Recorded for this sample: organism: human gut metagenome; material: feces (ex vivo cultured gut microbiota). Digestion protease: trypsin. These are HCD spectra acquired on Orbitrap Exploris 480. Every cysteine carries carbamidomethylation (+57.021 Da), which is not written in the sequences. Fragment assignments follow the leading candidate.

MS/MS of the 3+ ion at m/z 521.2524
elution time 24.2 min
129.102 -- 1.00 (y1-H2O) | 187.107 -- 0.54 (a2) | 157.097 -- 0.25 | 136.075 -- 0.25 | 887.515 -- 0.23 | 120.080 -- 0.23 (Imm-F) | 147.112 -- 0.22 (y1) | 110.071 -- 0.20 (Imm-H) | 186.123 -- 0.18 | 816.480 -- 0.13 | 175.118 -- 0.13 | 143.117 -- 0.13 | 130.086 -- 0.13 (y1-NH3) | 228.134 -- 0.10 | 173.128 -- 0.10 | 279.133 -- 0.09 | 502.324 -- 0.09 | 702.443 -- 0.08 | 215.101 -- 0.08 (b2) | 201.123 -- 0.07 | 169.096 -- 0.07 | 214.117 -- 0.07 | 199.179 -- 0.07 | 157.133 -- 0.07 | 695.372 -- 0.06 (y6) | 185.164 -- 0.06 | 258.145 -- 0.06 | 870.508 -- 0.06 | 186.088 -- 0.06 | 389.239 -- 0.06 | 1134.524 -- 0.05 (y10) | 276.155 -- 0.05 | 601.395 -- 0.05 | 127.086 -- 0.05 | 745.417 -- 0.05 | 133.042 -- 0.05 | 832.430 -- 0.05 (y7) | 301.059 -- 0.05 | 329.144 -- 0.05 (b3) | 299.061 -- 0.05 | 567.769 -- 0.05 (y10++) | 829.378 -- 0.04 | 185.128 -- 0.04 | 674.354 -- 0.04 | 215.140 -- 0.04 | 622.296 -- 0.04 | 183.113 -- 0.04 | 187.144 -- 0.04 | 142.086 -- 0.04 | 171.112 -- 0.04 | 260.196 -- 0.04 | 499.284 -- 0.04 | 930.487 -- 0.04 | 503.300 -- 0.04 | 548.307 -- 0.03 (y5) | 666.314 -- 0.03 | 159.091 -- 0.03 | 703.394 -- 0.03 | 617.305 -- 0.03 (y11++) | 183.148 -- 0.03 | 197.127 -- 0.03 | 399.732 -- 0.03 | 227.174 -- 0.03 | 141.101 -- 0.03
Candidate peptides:
1) DVNVGNMHFSEGKK [99%]
Modifications: none
Calculated mass: 1560.7355 Da
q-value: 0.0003
Order not fixed by the main ion series: D1-V2, G5-M7, S10-K13